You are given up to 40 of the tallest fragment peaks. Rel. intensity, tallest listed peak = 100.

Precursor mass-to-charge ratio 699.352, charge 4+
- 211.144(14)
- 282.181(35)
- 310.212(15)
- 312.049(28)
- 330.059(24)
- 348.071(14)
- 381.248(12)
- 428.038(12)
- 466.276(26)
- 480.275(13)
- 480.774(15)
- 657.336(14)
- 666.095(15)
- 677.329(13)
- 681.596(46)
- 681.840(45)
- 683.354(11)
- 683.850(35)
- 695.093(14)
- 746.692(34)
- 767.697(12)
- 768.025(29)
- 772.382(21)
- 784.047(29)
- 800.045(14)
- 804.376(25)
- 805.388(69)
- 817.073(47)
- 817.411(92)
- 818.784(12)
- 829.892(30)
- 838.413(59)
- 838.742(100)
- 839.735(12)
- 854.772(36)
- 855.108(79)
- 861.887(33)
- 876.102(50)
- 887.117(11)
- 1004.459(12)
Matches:
1. APIVIGRDHLDSGSVASPNRETEAM(ox)R, 90%
PTMs: oxidation on M25
Chemical formula: C115H192N38O41S
Theoretical neutral mass: 2793.3828 Da
Share of listed intensity explained: 48%
Backbone bonds with an ion: 8 of 25
Protein: Urocanate hydratase (hutU, B8H2R9)
Location: 434-459
Species: Caulobacter vibrioides
Precursor neutral mass: 2793.379 Da
Order not fixed by the main ion series: G6-H9, S12-R26
Assigned peaks: 804.376 y15(2+); 861.887 y16(2+); 767.697 y21(3+); 805.388 y22(3+); 838.413 y23(3+); 876.102 y24(3+); 681.596 y25(4+); 282.181 b3; 381.248 b4; 480.275 b9(2+); 1004.459 y8-18; 829.892 y16-64(2+); 683.354 precursor-64(4+); 695.093 precursor-17(4+); 310.212 internal PIV; 480.774 b9(2+) iso1; 768.025 y21(3+) iso1; 838.742 y23(3+) iso1

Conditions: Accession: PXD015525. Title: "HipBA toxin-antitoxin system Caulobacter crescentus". Organism(s): Caulobacter vibrioides NA1000. The study examines three hipBA toxin-antitoxin modules in Caulobacter crescentus and their role in antibiotic persistence and phosphorylation of aminoacyl-tRNA synthetases. These runs are an initial phosphoproteome of unstressed wild-type NA1000 in exponential growth, analysed as strong cation exchange fractions enriched for phosphopeptides. The sample: strain: NA1000; material: cells; genotype: wild type; time: exponential phase; medium: PYE; extract: SCX fraction, IMAC phosphopeptide enrichment. Enzyme used for proteolysis: trypsin. Measured on Q Exactive (HCD).